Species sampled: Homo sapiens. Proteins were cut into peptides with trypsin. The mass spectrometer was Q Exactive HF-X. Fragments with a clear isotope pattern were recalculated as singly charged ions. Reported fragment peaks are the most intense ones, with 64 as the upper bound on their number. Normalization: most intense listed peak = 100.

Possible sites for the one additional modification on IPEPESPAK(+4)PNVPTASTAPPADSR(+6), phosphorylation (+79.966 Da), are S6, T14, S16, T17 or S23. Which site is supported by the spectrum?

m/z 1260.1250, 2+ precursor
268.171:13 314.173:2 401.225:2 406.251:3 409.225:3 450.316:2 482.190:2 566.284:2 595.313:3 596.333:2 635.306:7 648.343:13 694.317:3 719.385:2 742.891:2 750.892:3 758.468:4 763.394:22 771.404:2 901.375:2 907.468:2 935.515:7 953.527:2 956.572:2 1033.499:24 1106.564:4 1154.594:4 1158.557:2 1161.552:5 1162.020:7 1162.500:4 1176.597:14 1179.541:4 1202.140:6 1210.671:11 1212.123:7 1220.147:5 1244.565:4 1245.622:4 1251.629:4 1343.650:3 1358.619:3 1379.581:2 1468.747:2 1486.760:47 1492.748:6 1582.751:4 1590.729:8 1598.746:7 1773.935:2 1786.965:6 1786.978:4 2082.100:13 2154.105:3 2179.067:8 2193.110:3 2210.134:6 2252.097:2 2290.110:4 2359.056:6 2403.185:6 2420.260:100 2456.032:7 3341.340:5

The assignment to S6 agrees with y12 at 1176.597, y15 at 1486.760 and y18 at 1786.965, while the assignment to T14 does not. y12 at 1176.597, y15 at 1486.760 and y18 at 1786.965 can be matched with the modification on S6, but not with it on S16. Checked against y12 at 1176.597, y15 at 1486.760 and y18 at 1786.965: S6 fits, no fit for T17. The modification lies on S6, hence IPEPES(ph)PAK(+4)PNVPTASTAPPADSR(+6).

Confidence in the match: 99%
Marked peaks:
  268.171 y2
  566.284 b5
  635.306 b6-H3PO4
  648.343 y6
  694.317 PES(ph)PAK(+4) internal
  719.385 y7
  901.375 b8
  907.468 y9
  935.515 b9-H3PO4
  1033.499 b9
  1154.594 y23-H3PO4 2+
  1161.552 b23-NH3 2+
  1176.597 y12
  1244.565 b11
  1251.629 parent-NH3 2+
  1343.650 b12
  1468.747 y15-H2O
  1486.760 y15
  1773.935 b18-H3PO4
  1786.965 y18
  2082.100 y21-H3PO4
  2154.105 b22-H3PO4
  2252.097 b22